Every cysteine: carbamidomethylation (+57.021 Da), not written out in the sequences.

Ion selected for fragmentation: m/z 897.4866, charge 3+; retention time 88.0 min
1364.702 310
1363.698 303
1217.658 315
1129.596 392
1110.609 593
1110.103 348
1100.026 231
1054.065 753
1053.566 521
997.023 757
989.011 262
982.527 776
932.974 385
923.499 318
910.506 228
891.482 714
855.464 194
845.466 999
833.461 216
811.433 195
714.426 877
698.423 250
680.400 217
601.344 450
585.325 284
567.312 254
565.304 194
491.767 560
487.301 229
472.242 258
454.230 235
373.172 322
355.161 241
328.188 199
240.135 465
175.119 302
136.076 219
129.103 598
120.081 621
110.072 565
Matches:
1. EKDVLIKDTTALSFFHMLNGAALR - 99%
PTMs: none | Molecular formula: C121H196N32O35S | Monoisotopic mass: 2689.4262 Da | Precursor mass error: +4.4 ppm | Taxon: Homo sapiens | Neutral mass: 2689.438 Da | Residues whose order the peaks leave open: E1-D3, D8-L12, S13-F14, G20-L23
Matched peaks: immonium H = 110.072 | immonium F = 120.081 | y1 = 175.119 | b2-H2O = 240.135 | internal DVL = 328.188 | b3-H2O = 355.161 | b3 = 373.172 | b4-H2O = 454.230 | b4 = 472.242 | y5 = 487.301 | y9++ = 491.767 | y10++ = 565.304 | b5-H2O = 567.312 | b5 = 585.325 | y6 = 601.344 | b6-H2O = 680.400 | y7 = 714.426 | y8 = 845.466 | parent-H2O+++ = 891.482 | b16++ = 923.499 | y17++ = 932.974 | y9 = 982.527 | b17++ = 989.011 | y18++ = 997.023 | y19++ = 1053.566 | y19++ 13C = 1054.065 | y20++ = 1110.103 | y20++ 13C = 1110.609 | y10 = 1129.596 | y12 = 1363.698 | y12 13C = 1364.702

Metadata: Biological source: Homo sapiens. Sample conditions: extract: whole proteome; method: triplex SILAC (light/medium/heavy), basic reversed-phase fractionation, Q Exactive; silac mix: light DMSO, medium lenalidomide 1 uM, heavy lenalidomide 10 uM; fraction: 10. Proteolytic enzyme: trypsin. The data were collected using HCD fragmentation.